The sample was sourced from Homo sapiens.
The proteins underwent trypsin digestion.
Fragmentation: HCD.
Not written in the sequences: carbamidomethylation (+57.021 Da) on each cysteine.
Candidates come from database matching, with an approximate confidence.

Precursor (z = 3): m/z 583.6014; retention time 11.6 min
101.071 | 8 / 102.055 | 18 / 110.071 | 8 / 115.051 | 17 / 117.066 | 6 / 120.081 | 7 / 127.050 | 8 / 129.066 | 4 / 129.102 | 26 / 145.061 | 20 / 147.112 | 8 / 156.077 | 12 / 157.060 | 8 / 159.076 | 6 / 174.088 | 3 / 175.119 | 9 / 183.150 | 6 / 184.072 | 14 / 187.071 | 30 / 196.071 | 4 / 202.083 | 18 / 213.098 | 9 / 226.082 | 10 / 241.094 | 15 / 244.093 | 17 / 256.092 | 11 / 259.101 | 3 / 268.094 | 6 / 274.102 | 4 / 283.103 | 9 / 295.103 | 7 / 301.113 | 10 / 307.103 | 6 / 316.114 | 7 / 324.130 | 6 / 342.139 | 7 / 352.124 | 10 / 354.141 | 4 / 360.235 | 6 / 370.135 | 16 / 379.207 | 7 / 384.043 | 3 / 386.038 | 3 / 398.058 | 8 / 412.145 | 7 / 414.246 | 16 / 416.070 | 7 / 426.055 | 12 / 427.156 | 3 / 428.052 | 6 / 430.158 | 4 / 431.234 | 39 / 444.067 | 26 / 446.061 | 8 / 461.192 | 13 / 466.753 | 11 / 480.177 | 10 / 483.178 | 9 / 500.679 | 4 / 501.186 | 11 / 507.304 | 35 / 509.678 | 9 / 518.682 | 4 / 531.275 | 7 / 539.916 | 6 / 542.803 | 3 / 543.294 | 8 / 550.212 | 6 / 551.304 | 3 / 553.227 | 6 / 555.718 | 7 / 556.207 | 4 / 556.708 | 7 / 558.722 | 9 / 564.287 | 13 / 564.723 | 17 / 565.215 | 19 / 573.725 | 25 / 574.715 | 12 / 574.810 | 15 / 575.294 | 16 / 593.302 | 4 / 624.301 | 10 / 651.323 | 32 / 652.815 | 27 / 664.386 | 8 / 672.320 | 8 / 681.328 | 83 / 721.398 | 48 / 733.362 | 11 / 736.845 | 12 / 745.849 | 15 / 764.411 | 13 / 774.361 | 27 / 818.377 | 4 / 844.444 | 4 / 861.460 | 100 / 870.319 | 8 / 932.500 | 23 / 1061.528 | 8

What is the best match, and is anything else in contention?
{"GGSGEGGGEEAPLSTCRK": "99%"}

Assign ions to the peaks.
102.06 imm. E; 115.05 b2; 117.07 int GS-CO; 127.05 int GS-H2O; 129.10 y1-H2O; 145.06 int GS; 147.11 y1; 159.08 int GE-CO; 174.09 a3; 184.07 b3-H2O; 187.07 int GE; 202.08 b3; 226.08 int GEG-H2O; 241.09 b4-H2O; 244.09 int GEG; 256.09 int SGE-H2O; 259.10 b4; 274.10 int SGE; 301.11 int GEGG; 316.11 int GEE; 370.14 b5-H2O; 427.16 b6-H2O; 431.23 y7++; 466.75 y8++; 531.28 y9++; 564.29 y4; 624.30 y11++; 651.32 y5; 652.82 y12++; 672.32 y13-H2O++; 681.33 y13++; 736.85 y14-H2O++; 745.85 y14++; 764.41 y6; 774.36 y15++; 844.44 y7-NH3; 861.46 y7; 870.32 b11-H2O; 932.50 y8; 1061.53 y9